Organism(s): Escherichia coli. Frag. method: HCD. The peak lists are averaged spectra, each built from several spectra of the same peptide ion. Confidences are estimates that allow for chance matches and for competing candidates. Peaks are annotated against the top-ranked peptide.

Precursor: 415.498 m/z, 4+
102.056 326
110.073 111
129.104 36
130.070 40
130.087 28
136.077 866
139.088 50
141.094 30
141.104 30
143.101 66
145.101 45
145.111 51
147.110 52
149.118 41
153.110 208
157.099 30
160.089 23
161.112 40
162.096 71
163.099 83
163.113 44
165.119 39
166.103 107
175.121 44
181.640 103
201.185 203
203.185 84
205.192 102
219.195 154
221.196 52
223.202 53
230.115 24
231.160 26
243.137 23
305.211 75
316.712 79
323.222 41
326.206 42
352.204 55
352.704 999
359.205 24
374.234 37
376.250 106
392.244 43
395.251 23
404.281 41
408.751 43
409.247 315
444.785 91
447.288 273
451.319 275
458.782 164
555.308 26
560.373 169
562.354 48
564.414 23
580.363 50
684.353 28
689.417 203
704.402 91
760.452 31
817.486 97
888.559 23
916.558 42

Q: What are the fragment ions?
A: b3++ = 352.70, immonium Y = 136.08, immonium E = 102.06, b4++ = 409.25, y1 = 451.32, b5++ = 458.78, b4 = 817.49, b3 = 704.40, intact tag = 305.21, y2 = 580.36, y2-H2O = 562.35, b5 = 916.56, b1++ = 231.16, a5 = 888.56

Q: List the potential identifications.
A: [+304.2054]-RQDLVYEK[+304.2054] - 99%